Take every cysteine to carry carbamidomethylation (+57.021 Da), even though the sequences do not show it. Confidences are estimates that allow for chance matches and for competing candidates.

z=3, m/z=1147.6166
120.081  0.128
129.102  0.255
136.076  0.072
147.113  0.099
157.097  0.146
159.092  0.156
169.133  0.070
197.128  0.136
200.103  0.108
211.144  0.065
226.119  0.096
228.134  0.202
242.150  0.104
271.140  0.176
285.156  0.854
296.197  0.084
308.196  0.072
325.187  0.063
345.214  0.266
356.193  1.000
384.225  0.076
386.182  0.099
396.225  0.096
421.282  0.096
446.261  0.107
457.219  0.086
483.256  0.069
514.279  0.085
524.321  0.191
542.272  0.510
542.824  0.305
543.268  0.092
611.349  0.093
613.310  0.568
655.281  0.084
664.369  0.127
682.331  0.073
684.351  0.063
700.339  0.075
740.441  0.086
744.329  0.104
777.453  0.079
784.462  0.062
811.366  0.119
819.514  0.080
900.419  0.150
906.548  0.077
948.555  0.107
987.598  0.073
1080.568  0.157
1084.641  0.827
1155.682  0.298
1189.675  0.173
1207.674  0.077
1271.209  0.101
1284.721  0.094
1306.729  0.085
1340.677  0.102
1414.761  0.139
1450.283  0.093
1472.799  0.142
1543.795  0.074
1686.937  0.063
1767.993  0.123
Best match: [Carbamyl]-LAGAWASEAYSPQGLKPVVSTEAPPIIFATPTK
Reliability: 0.99
Formula: C159H246N38O47; Precursor error: +7.3 ppm; Explained intensity: 83%; Order not shown by the fragments: S11-L15, P17-V19, S20-T21, P25-I26, F28-A29, P31-T32
Fragment matches:
120.08	imm F
129.10	a1
136.08	imm Y
147.11	y1
157.10	b1
159.09	imm W
169.13	int. PV-CO
197.13	int. PV
200.10	int. AGA
211.14	int. PI
226.12	int. PQ
228.13	b2
285.16	b3
296.20	int. PVV
308.20	int. PPI
345.21	y3
356.19	b4
386.18	int. AGAW
396.23	int. PQGL
421.28	int. PPII
446.26	y4
514.28	a5
524.32	int. PQGLK
542.27	b5
542.82	y10^2
613.31	b6
664.37	y6
682.33	b7-H2O
700.34	b7
777.45	y7
811.37	b8-H2O
900.42	b9
948.56	y18^2
987.60	y9
1084.64	y10
1155.68	y11
1189.68	y23^2
1271.21	y24^2
1284.72	y12
1306.73	y25^2
1414.76	y27^2
1450.28	y28^2
1472.80	y14
1767.99	y17

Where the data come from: The sample under study is from Homo sapiens. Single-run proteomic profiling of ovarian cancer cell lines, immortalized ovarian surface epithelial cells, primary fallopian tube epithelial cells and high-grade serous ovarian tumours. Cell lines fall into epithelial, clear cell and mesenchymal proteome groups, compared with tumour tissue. Sample details: material: cell line; strain: KURAMOCHI. Digestion was done with trypsin. MS/MS fragmentation: HCD.